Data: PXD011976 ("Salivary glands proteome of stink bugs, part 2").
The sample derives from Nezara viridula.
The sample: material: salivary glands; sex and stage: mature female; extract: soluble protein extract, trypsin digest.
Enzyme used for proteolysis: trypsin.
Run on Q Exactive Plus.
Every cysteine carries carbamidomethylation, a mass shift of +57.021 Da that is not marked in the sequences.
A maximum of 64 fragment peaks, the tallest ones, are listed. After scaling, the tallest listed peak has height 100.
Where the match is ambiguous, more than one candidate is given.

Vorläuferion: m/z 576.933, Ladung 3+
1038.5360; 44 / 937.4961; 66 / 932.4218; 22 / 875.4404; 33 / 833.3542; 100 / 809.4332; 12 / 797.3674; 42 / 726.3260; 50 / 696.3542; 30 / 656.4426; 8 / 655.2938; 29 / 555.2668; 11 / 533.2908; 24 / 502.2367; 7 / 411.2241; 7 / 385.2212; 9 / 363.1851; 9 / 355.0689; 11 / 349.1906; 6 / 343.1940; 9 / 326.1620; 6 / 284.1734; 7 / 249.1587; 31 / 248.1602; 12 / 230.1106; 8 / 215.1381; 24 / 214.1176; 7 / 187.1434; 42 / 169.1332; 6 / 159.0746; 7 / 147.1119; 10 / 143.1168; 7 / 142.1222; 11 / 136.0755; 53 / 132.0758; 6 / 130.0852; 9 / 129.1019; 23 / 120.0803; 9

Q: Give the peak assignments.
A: 129.1019 [y1-18], 130.0852 [y1-17], 136.0755 [imm Y], 147.1119 [y1], 248.1602 [y2], 326.1620 [b2-17], 343.1940 [b2], 411.2241 [y3], 502.2367 [b8^2], 555.2668 [b4], 655.2938 [y5], 726.3260 [y6], 797.3674 [y7], 833.3542 [b6], 932.4218 [b7]

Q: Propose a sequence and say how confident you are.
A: WRPDYDVAADEYTK (confident)

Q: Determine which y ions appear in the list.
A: y1, y2, y3, y5, y6 and y7.

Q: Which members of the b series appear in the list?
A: b2, b4, b6, b7 and b8.